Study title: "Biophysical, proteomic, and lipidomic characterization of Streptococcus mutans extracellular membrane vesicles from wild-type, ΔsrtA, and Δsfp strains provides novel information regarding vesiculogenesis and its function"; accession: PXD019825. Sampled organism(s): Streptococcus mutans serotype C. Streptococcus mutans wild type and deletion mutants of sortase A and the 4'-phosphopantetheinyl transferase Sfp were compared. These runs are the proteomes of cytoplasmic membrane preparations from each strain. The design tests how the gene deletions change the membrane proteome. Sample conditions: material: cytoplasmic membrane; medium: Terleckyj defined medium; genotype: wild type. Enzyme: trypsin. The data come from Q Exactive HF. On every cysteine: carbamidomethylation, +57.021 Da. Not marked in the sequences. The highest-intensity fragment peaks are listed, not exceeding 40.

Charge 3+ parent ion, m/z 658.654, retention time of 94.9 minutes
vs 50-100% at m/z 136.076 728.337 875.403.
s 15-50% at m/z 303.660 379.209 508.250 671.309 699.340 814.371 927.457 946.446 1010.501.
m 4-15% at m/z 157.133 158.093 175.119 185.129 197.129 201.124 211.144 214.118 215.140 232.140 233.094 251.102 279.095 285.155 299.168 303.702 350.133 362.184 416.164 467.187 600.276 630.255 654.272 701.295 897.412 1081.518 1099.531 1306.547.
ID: LAYHDVDLTAFGYEFGR
Est. probability: 0.99
Elemental formula: C92H128N22O27 | Monoisotopic mass: 1972.9319 Da | Bond coverage: 13 of 16 | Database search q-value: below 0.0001 | Source protein: adenosylhomocysteine nucleosidase (IGS65_000600, A0AAX1K3F0) | Neutral mass: 1972.940 Da | Order taken from the database: L1-A2, Y3-D5
Peaks accounted for: 136.08 = immonium Y | 157.13 = a(2) | 158.09 = y(1)-NH3 | 175.12 = y(1) | 185.13 = b(2) | 197.13 = internal-LT-H2O | 215.14 = internal-LT | 232.14 = y(2) | 350.13 = internal-GYE | 362.18 = y(3)-NH3 | 379.21 = y(3) | 467.19 = internal-HDVD | 508.25 = y(4) | 600.28 = b(5) | 671.31 = y(5) | 699.34 = b(6) | 728.34 = y(6) | 814.37 = b(7) | 875.40 = y(7) | 927.46 = b(8) | 946.45 = y(8) | 1010.50 = b(9)-H2O | 1081.52 = b(10)-H2O | 1099.53 = b(10)